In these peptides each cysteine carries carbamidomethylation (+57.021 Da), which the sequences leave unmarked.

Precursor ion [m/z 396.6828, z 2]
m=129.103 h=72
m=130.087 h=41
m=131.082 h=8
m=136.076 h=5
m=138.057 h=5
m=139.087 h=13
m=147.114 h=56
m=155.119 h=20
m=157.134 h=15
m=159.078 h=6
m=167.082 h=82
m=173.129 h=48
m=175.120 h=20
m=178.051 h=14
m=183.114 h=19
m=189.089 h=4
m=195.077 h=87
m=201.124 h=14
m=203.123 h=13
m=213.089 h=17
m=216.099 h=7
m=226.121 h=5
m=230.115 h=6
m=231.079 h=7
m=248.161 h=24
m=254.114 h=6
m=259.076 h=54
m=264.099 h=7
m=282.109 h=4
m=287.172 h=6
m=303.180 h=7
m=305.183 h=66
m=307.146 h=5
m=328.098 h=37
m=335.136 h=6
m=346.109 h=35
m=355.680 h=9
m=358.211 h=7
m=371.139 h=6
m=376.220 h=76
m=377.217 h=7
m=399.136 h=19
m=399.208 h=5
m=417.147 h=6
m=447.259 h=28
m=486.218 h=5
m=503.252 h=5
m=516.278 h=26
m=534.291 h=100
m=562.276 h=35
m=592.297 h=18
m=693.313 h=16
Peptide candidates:
* (pyro)-QM(ox)SAAGTK (prob. 99%)
Elemental formula: C31H53N9O13S
Theoretical neutral mass: 791.3484 Da
Share of listed intensity explained: 64%
Bonds covered: 6 of 7
Precursor neutral mass: 791.351 Da
What each peak is:
- 147.11: y(1) +K
- 248.16: y(2) +T
- 305.18: y(3) +G
- 376.22: y(4) +A
- 447.26: y(5) +A
- 534.29: y(6) +S
- 259.08: b(2) +(pyro)-QM(ox)
- 346.11: b(3) +S
- 417.15: b(4) +A
- 129.10: y(1)-H2O
- 130.09: y(1)-NH3
- 287.17: y(3)-H2O
- 358.21: y(4)-H2O
- 516.28: y(6)-H2O
- 195.08: b(2)-CH4SO
- 282.11: b(3)-CH4SO
- 328.10: b(3)-H2O
- 399.14: b(4)-H2O
- 231.08: a(2)
- 131.08: int SA-CO
- 159.08: int SA
- 230.12: int SAA

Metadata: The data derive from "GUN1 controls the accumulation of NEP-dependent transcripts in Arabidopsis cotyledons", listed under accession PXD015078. The origin of the sample is Arabidopsis thaliana. Sample conditions: strain: Col-0; genotype: wild type; material: seedlings (cotyledons); treatment: none (no lincomycin); time: 6 days after sowing; extract: soluble protein fraction. Peptides were generated by digestion with trypsin. Analysis was carried out on Q Exactive.